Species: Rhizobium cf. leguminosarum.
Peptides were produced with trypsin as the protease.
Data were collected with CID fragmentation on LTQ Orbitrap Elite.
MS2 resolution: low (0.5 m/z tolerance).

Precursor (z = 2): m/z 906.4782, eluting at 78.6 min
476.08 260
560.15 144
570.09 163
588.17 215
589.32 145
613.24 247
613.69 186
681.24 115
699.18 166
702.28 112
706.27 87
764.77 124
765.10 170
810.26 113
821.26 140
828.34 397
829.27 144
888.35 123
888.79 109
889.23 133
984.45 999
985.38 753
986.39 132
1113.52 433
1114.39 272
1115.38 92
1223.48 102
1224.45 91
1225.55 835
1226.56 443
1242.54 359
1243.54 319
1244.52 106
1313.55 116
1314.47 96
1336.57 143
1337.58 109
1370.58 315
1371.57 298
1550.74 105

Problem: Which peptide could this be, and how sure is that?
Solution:
1) GILSAGAEEPNALIDVSR 0.99

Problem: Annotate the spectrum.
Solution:
476.08  y4
570.09  b7
681.24  b8-H2O
699.18  b8
702.28  y6
765.10  y15++
810.26  b9-H2O
821.26  y16++
828.34  b9
829.27  b9 isotope
984.45  y9
985.38  y9 isotope
1113.52  y10
1114.39  y10 isotope
1223.48  b13
1224.45  b13 isotope
1225.55  y11-NH3
1226.56  y11-NH3 isotope
1242.54  y11
1243.54  y11 isotope
1313.55  y12
1314.47  y12 isotope
1336.57  b14
1337.58  b14 isotope
1370.58  y13
1371.57  y13 isotope
1550.74  b16